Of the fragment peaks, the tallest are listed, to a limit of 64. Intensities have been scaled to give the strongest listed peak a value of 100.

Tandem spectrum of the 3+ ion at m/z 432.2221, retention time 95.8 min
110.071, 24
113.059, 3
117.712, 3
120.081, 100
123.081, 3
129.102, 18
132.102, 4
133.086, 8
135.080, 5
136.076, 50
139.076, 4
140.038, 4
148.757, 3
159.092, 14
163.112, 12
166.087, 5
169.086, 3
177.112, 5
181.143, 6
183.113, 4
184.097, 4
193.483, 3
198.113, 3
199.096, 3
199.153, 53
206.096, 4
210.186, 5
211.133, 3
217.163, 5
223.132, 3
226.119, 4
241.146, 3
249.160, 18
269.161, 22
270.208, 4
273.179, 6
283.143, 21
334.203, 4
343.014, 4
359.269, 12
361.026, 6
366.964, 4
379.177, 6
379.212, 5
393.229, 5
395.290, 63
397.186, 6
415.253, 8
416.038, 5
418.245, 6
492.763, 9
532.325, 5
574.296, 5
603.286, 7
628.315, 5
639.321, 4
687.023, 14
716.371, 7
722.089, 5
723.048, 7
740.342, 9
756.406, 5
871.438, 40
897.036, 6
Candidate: FYIDKDMIHI - secure, 99%
Mass error: +1.3 ppm; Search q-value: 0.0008; Protein: Eukaryotic translation initiation factor 3 subunit L (EIF3L, Q9Y262); Residues: 521-530
Fragment assignments:
132.102,y1
269.161,y2
628.315,y5
756.406,y6
871.438,y7
492.763,y8++
574.296,y9++
283.143,a2
110.071,imm H
120.081,imm F
136.076,imm Y

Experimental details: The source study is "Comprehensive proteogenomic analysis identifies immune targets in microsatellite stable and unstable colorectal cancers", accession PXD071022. The sample originates from Homo sapiens. Sample conditions: material: primary tumor tissue (colon); clinical group: colorectal adenocarcinoma; extract: HLA class I peptides (W6/32 immunoprecipitation). Digestion: none; peptides measured without protease treatment. MS/MS acquired on Orbitrap Ascend.